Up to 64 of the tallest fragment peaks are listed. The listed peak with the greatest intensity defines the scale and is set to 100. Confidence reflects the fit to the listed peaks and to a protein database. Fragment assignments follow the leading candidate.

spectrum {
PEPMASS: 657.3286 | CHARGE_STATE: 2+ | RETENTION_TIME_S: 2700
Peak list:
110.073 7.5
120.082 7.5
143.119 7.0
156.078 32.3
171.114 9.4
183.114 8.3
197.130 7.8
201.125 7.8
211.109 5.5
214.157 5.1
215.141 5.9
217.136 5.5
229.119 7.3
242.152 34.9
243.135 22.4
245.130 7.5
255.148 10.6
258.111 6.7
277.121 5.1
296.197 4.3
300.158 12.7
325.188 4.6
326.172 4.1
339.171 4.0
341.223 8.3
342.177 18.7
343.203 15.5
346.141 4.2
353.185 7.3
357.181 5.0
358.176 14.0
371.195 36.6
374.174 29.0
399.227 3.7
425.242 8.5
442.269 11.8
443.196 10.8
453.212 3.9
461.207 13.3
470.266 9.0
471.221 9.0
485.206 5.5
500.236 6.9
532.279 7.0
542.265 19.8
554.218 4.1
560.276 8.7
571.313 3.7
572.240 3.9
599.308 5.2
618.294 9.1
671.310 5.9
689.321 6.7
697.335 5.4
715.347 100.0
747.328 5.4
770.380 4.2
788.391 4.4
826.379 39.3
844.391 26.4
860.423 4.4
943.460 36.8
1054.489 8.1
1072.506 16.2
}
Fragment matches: 156.078 [y1]; 255.148 [y2]; 342.177 [y3]; 471.221 [y4]; 618.294 [y5]; 715.347 [y6]; 358.176 [y6(2+)]; 844.391 [y7]; 943.460 [y8]; 1072.506 [y9]; 242.152 [b3]; 371.195 [b4]; 470.266 [b5]; 599.308 [b6]; 453.212 [y4-H2O]; 697.335 [y6-H2O]; 826.379 [y7-H2O]; 1054.489 [y9-H2O]; 353.185 [b4-H2O]; 214.157 [a3]; 343.203 [a4]; 442.269 [a5]; 571.313 [a6]; 143.119 [internal GL-CO]; 171.114 [internal GL]; 201.125 [internal EV-CO]; 211.109 [internal EV-H2O]; 215.141 [internal LE-CO]; 217.136 [internal PF-CO]; 229.119 [internal EV]; 243.135 [internal LE]; 245.130 [internal PF]; 277.121 [internal FE]; 300.158 [internal GLE]; 326.172 [internal VEP]; 374.174 [internal EPF]; 399.227 [internal GLEV]; 461.207 [internal PFES]; 560.276 [internal PFESV]; 110.073 [imm H]; 120.082 [imm F]
Peptide: AGLEVEPFESVH, probability 99%
Elemental formula: C59H88N14O20
Matched intensity: 81%
Cleavages seen: 9 of 11
Protein match: Ectonucleotide pyrophosphatase/phosphodiesterase family member 7 (ENPP7, Q6UWV6)
Position in protein: 375-386
Organism: Homo sapiens
Precursor neutral mass: 1312.643 Da
Order not fixed by the main ion series: A1-L3

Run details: Derived from Homo sapiens. How were the ions fragmented? By HCD.